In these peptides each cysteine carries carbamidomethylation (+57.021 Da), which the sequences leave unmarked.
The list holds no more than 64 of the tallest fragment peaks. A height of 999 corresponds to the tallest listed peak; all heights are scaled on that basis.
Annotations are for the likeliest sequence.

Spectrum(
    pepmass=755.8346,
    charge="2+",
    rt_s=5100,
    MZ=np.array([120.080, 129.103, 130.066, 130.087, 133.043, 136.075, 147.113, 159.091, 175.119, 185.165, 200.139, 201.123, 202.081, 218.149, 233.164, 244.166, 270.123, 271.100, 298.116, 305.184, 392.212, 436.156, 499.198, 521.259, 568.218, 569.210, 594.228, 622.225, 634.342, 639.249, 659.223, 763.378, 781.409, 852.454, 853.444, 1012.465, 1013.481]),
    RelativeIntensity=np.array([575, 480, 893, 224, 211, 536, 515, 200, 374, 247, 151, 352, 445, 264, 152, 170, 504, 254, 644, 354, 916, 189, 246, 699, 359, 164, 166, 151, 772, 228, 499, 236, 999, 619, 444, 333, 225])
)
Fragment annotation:
imm. F: 120.080
y1-H2O+: 129.103
y1-NH3+: 130.087
imm. C(cam): 133.043
y1+: 147.113
imm. W: 159.091
y2-H2O+: 200.139
y2-NH3+: 201.123
internal-SN: 202.081
y2+: 218.149
a2+: 270.123
b2+: 298.116
y3+: 305.184
y4+: 392.212
b4+: 499.198
y5+: 521.259
y6+: 634.342
b5+: 659.223
y7+: 781.409
y8+: 852.454
y9+: 1012.465
Putative peptide: (-17.03)-QWSNCAFLESSAK [0.99]
Modifications: cyclisation to pyroglutamate on the N-terminus; Molecular formula: C66H95N17O22S; Calculated mass: 1509.6558 Da; Precursor mass error: -0.8 ppm; Share of listed intensity explained: 68%; Bond coverage: 10 of 12; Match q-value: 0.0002; Source protein: Ras-related protein Rap-1b (Rap1b, Q62636); Order not fixed by the main ion series: Q1-W2, S3-N4

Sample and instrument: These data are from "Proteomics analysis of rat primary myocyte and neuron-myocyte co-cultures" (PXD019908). Material from Rattus norvegicus was analysed. Proteolysis: trypsin. The experiment used Q Exactive as its mass spectrometer.